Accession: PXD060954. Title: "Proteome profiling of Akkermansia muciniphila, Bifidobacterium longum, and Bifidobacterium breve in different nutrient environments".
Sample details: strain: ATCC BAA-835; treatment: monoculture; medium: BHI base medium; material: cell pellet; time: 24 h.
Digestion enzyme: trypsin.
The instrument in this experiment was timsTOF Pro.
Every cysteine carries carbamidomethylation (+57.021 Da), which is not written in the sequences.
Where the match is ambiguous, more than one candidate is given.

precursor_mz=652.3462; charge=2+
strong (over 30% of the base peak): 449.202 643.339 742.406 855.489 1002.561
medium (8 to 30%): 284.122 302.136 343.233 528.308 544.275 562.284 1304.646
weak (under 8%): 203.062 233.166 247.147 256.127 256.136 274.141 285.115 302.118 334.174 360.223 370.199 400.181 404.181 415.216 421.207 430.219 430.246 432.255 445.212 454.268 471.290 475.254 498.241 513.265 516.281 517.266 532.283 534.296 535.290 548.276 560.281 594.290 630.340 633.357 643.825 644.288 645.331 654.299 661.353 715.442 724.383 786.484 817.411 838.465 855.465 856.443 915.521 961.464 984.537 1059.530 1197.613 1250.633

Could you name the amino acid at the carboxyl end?
K (lysine).

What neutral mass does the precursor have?
The m/z less the proton mass (1.00728), all multiplied by 2, is 1302.678 Da.

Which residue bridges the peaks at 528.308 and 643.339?
The spacing comes out at 115.031. That corresponds to asparagine (N) with deamidation, residue mass 115.027.

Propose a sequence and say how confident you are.
DSVFLVN[+0.9840]GQPVK - 0.99

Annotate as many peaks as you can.
y3 at 343.233; y4 at 471.290; y5 at 528.308; y6 at 643.339; y7 at 742.406; y8 at 855.489; y9 at 1002.561; b2 at 203.062; b3 at 302.136; b4 at 449.202; b5 at 562.284; b6 at 661.353; b9 at 961.464; y4-NH3 at 454.268; y8-NH3 at 838.465; b3-H2O at 284.122; b5-H2O at 544.275; a3 at 274.141; a4 at 421.207; a6 at 633.357; prec-NH3^2+ at 643.825; internal SVF at 334.174; internal VN[+0.9840]GQ at 400.181; internal FLVN[+0.9840] at 475.254

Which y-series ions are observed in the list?
y3, y4, y5, y6, y7, y8 and y9.

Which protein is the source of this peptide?
beta-galactosidase (Amuc_0824, B2UQC2), residues 404 to 415.

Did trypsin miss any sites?
Zero.